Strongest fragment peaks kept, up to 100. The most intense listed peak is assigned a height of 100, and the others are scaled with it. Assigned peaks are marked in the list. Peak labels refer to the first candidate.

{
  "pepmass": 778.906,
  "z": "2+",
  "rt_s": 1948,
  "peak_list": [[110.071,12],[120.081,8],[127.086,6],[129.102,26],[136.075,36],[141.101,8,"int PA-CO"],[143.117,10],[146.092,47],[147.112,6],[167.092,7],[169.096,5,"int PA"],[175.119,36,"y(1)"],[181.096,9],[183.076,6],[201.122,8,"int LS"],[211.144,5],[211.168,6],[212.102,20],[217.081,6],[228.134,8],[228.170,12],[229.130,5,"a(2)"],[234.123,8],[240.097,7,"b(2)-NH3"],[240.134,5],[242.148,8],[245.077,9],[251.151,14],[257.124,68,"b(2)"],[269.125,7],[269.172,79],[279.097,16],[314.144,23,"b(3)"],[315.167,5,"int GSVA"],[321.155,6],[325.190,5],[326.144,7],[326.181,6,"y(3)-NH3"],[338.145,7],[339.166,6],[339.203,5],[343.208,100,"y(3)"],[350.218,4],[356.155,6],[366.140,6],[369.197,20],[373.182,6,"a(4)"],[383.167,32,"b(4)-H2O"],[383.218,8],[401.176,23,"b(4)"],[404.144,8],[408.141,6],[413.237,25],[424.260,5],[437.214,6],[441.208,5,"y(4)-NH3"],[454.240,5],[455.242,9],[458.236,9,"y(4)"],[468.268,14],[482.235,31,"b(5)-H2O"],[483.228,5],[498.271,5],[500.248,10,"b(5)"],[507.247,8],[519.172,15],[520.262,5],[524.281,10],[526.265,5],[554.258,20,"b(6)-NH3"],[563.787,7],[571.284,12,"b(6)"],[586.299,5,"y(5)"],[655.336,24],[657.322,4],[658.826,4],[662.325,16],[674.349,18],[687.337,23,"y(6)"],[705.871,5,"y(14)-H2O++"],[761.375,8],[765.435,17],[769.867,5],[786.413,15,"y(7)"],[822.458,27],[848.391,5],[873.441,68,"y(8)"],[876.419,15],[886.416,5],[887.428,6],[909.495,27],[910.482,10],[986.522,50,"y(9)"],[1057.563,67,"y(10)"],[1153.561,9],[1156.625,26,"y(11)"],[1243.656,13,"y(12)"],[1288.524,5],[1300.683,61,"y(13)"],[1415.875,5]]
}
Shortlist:
1. [Carbamidomethyl]-AQGSVALSVTQDPAR (moderate, 65%)
Precursor neutral mass: 1555.797 Da

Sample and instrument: Runs compare knockout and wild-type samples across two acquisition batches. The later batch pairs liver and lung samples from individual knockout and wild-type animals; the earlier batch splits samples into H and L groups. The sample: material: liver. Enzyme: trypsin. Fragmentation | HCD.